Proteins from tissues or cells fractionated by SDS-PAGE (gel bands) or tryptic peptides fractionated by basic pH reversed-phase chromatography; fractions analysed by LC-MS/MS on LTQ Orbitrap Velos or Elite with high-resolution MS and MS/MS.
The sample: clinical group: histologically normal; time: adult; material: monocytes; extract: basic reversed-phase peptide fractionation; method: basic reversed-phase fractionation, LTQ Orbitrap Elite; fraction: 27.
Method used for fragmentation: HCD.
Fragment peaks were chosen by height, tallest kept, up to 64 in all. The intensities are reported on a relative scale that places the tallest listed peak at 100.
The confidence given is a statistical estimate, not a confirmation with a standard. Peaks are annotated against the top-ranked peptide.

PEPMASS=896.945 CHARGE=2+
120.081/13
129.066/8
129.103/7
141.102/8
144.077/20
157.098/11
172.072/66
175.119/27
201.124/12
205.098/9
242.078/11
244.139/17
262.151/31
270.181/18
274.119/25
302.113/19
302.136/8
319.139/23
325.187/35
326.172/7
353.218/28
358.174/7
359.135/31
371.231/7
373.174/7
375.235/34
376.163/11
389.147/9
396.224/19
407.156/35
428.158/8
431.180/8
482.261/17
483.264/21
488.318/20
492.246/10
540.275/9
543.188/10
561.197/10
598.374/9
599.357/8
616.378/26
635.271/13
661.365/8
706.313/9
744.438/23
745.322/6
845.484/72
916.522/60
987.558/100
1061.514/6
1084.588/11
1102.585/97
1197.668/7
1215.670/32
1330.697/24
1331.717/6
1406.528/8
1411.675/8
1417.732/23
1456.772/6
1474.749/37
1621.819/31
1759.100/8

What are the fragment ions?
y1: 175.12
y2: 262.15
y3: 375.24
y4: 488.32
y5: 616.38
y6: 744.44
y7: 845.48
y8: 916.52
y9: 987.56
y10: 1102.59
y11: 1215.67
y12: 1330.70
y13: 1417.73
y14: 1474.75
y15: 1621.82
b1: 172.07
b2: 319.14
b3: 376.16
y2-H2O: 244.14
y5-NH3: 599.36
y11-H2O: 1197.67
b2-NH3: 302.11
b3-NH3: 359.14
b5-NH3: 561.20
a1: 144.08
internal LS: 201.12
internal FG: 205.10
internal TQQ: 358.17
internal GSDL: 373.17
internal FGSD: 407.16
internal SDLD: 431.18
imm(F): 120.08

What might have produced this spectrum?
[Carbamyl]-QFGSDLDAATQQLLSR
Estimated confidence: 99%

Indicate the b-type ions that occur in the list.
b1, b2 and b3.

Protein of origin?
ATP synthase F(1) complex subunit alpha, mitochondrial (ATP5F1A, P25705), residues 448 to 463.

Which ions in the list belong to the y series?
y1, y2, y3, y4, y5, y6, y7, y8, y9, y10, y11, y12, y13, y14 and y15.